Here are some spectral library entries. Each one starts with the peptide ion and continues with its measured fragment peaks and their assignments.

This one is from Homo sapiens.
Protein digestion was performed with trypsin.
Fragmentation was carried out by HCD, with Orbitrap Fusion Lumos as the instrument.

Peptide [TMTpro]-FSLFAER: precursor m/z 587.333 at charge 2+
	120.081 (rel. 20) <imm(F)>
	158.092 (rel. 6) <y1-NH3>
	175.119 (rel. 48) <y1>
	178.409 (rel. 45)
	179.049 (rel. 7)
	230.170 (rel. 8)
	269.125 (rel. 7)
	305.214 (rel. 6) <cleaved tag>
	326.084 (rel. 6)
	358.172 (rel. 6) <y3-NH3>
	404.283 (rel. 15)
	451.320 (rel. 5)
	452.283 (rel. 9) <b1>
	517.367 (rel. 21)
	539.315 (rel. 9) <b2>
	578.327 (rel. 5) <prec-H2O 2+>
	614.420 (rel. 6)
	652.399 (rel. 29) <b3>
	701.451 (rel. 7)
	722.383 (rel. 7) <y6>
	761.473 (rel. 7)
	799.467 (rel. 21) <b4>
	870.503 (rel. 14) <b5>
	944.494 (rel. 9)
	995.496 (rel. 11)
	999.542 (rel. 8) <b6>
	1000.513 (rel. 7)
	1001.515 (rel. 10)
	1011.524 (rel. 15)
	1012.521 (rel. 69)
	1013.521 (rel. 100)
	1016.532 (rel. 50)
	1017.535 (rel. 64)
	1018.538 (rel. 89)
	1040.515 (rel. 5)
	1041.515 (rel. 5)
	1042.518 (rel. 6)
	1045.530 (rel. 5)
	1046.533 (rel. 5)
	1047.536 (rel. 6)
P(correct): 99%

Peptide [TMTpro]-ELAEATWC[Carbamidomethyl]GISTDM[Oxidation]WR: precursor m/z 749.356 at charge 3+
	159.092 (rel. 40) <imm(W)>
	175.119 (rel. 4) <y1>
	178.400 (rel. 3)
	178.403 (rel. 15)
	178.410 (rel. 100)
	187.087 (rel. 2)
	218.060 (rel. 3) <int C[Carbamidomethyl]G>
	288.134 (rel. 3) <int TW>
	323.225 (rel. 2)
	361.199 (rel. 4) <y2>
	374.214 (rel. 4)
	434.257 (rel. 5) <b1>
	444.236 (rel. 6) <y3-CH4SO>
	451.252 (rel. 4)
	451.321 (rel. 6)
	460.257 (rel. 2)
	508.234 (rel. 3) <y3>
	530.295 (rel. 4)
	544.291 (rel. 4)
	544.793 (rel. 4)
	547.342 (rel. 10) <b2>
	579.379 (rel. 5)
	618.379 (rel. 14) <b3>
	660.310 (rel. 4) <y5-CH4SO>
	724.309 (rel. 5) <y5>
	747.342 (rel. 13) <y6-CH4SO>
	747.421 (rel. 23) <b4>
	811.340 (rel. 16) <y6>
	818.458 (rel. 17) <b5>
	875.482 (rel. 3)
	901.495 (rel. 19) <b6-H2O>
	917.447 (rel. 20) <y8-CH4SO>
	919.506 (rel. 18) <b6>
	924.424 (rel. 2) <y7>
	981.446 (rel. 11) <y8>
	1077.477 (rel. 14) <y9-CH4SO>
	1141.475 (rel. 9) <y9>
	1263.554 (rel. 3) <y10-CH4SO>
	1264.560 (rel. 3) <y10-CH4SO isotope>
	1820.929 (rel. 3)
P(correct): 99%

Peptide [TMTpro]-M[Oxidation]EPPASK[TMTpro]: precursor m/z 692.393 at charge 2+
	178.406 (rel. 19)
	178.412 (rel. 8)
	230.170 (rel. 8)
	290.080 (rel. 6)
	305.214 (rel. 6) <cleaved tag>
	345.200 (rel. 4)
	388.252 (rel. 7)
	402.251 (rel. 6) <y5 2+>
	451.320 (rel. 8) <y1>
	452.250 (rel. 7) <b1>
	489.299 (rel. 5)
	517.294 (rel. 21) <b2-CH4SO>
	538.352 (rel. 8) <y2>
	553.297 (rel. 4) <a2>
	581.293 (rel. 14) <b2>
	609.389 (rel. 4) <y3>
	614.347 (rel. 4) <b3-CH4SO>
	617.377 (rel. 4)
	636.368 (rel. 4)
	648.376 (rel. 4)
	660.395 (rel. 100) <prec-CH4SO 2+>
	704.427 (rel. 4)
	706.442 (rel. 13) <y4>
	707.405 (rel. 6)
	803.495 (rel. 59) <y5>
	854.440 (rel. 4)
	914.528 (rel. 5) <y6-H2O>
	932.537 (rel. 7) <y6>
	1090.619 (rel. 4)
	1157.654 (rel. 6)
	1158.648 (rel. 16)
	1159.645 (rel. 18)
	1162.655 (rel. 11)
	1163.658 (rel. 14)
	1164.663 (rel. 17)
	1222.645 (rel. 7)
	1223.643 (rel. 9)
	1226.654 (rel. 6)
	1227.658 (rel. 7)
	1228.662 (rel. 9)
P(correct): 99%